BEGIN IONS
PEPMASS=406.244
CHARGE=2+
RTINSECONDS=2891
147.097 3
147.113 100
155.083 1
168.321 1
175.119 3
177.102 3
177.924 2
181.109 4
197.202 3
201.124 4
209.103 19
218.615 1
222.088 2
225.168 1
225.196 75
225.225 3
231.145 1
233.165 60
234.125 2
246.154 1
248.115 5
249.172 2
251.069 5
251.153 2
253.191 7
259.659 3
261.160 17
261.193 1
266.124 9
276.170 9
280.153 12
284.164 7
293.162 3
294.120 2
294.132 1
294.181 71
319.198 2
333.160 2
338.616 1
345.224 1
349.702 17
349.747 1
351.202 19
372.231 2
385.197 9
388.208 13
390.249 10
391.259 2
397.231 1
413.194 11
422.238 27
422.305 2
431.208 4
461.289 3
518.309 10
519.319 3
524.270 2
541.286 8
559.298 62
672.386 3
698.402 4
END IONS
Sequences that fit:
1. [Delta:H(2)C(2)]-LLHAGFK: 0.90
Order taken from the database: none
Fragment ions:
- 147.113: y1
- 294.181: y2
- 351.202: y3
- 422.238: y4
- 559.298: y5
- 280.153: y5++
- 672.386: y6
- 253.191: b2
- 390.249: b3
- 461.289: b4
- 231.145: b4++
- 518.309: b5
- 259.659: b5++
- 276.170: y2-H2O
- 225.196: a2
- 181.109: int(HA-CO)
- 209.103: int(HA)
- 266.124: int(HAG)
- 413.194: int(HAGF)

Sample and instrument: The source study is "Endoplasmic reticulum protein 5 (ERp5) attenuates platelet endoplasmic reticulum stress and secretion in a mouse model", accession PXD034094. In terms of species, the sample is from Mus musculus. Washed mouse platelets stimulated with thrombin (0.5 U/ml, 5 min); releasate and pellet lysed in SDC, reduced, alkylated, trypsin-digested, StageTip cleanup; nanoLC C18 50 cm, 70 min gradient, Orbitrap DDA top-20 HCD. Recorded for this sample: genotype: wild type; material: platelet releasate; treatment: thrombin 0.5 U/ml; time: 5 min; sex: male. The sample was digested using trypsin. The measurements used Q Exactive HF as the mass spectrometer and HCD for fragmentation.